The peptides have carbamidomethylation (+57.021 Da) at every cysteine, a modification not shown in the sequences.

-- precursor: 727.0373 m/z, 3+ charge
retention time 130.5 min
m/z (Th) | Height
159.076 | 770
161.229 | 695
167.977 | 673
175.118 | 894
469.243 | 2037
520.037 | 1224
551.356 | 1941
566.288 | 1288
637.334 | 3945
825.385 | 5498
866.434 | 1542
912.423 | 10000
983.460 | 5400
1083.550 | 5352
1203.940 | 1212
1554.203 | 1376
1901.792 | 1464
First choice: LPQLVDMSAQIASGMAYVER
Probability correct: 0.90
Modified residues: none
Error: +4.0 ppm
Cleavages seen: 8 of 19
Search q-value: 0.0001
Source protein: Proto-oncogene tyrosine-protein kinase Src (Src, P05480)
Location: 362-381
Protein's organism: Mus musculus
Observed mass: 2178.090 Da
Order taken from the database: L1-V5, D6-Q10, G14-M15, Y17-E19
Annotated peaks: 175.118 y1, 566.288 y4, 637.334 y5, 825.385 y7, 912.423 y8, 983.460 y9, 551.356 b5, 1083.550 b10, 866.434 b8-H2O, 159.076 internal SA

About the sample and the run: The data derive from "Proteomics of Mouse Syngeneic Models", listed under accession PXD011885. The sample was sourced from Mus musculus. The sample: strain: 4T1; tumor type: breast cancer; extract: membrane-enriched fraction. The digestion used trypsin. Fragmentation was carried out by HCD, with Q Exactive as the instrument.